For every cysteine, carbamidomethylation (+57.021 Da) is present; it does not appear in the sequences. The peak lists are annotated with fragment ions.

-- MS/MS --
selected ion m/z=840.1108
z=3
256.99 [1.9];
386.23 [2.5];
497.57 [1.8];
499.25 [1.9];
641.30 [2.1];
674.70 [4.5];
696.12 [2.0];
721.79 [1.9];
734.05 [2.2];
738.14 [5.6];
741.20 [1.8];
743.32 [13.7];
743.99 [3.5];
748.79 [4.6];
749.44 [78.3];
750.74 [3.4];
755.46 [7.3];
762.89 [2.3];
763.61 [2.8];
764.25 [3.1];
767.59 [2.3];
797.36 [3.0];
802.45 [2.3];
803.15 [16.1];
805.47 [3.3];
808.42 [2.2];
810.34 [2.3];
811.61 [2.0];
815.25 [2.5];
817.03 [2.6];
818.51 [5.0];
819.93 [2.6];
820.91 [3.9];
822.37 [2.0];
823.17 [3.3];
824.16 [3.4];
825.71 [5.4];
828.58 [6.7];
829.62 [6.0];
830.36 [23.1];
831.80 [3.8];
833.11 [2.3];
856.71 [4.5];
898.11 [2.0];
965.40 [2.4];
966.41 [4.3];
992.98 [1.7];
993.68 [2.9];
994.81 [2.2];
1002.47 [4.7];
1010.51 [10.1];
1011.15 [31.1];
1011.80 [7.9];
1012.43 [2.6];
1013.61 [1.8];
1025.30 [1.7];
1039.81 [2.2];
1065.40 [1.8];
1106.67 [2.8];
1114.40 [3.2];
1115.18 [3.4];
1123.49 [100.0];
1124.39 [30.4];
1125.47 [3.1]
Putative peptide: unassigned

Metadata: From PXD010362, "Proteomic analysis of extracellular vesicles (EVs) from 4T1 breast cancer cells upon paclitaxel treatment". The sample was sourced from Mus musculus. Recorded for this sample: strain: 4T1; material: extracellular vesicles; treatment: vehicle (cremophor); time: 72 h; medium: EV-depleted medium with 5% FBS. The instrument in this experiment was LTQ Orbitrap Elite. Low-resolution MS/MS; allow 0.5 m/z on fragment masses.